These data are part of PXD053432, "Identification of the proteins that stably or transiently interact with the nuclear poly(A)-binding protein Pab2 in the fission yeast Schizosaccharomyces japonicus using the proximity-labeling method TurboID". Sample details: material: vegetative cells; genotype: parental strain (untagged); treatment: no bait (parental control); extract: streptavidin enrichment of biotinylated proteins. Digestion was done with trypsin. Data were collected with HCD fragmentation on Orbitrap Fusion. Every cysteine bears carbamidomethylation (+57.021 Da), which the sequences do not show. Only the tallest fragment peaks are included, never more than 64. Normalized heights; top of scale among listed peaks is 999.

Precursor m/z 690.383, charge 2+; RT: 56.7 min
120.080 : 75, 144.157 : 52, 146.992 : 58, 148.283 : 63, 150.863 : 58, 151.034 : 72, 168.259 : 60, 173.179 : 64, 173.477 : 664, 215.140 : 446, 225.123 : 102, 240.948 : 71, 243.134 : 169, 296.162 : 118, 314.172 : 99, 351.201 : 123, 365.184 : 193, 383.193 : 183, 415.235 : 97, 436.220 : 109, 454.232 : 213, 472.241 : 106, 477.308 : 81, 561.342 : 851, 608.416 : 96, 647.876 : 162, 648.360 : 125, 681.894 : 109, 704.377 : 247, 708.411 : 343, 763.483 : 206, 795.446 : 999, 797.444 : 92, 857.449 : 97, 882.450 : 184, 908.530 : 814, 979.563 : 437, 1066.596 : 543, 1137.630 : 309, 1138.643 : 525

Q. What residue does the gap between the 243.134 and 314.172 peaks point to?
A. Here the gap is 71.038, a match for alanine (A) with its residue mass of 71.037.

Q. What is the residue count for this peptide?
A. Peptide length = 13 residues.

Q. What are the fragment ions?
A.
ion	m/z
y3 +GFK	351.201
y5 +PI	561.342
y6 +F	708.411
y7 +S	795.446
y8 +L	908.530
y9 +A	979.563
y10 +S	1066.596
y11 +A	1137.630
b2 +EL	243.134
b3 +A	314.172
b5 +SA	472.241
b2-H2O	225.123
b3-H2O	296.162
b4-H2O	383.193
b5-H2O	454.232
a2	215.140
int FPIG	415.235
immonium F	120.080

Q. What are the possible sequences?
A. ELASALSFPIGFK, 0.99

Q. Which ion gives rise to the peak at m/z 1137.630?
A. Ion: y11. m/z: 1137.630. Corresponds to the last 11 residues (ASALSFPIGFK), charge 1+.

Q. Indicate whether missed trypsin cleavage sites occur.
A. No, none.

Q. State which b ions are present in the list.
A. b2, b3 and b5.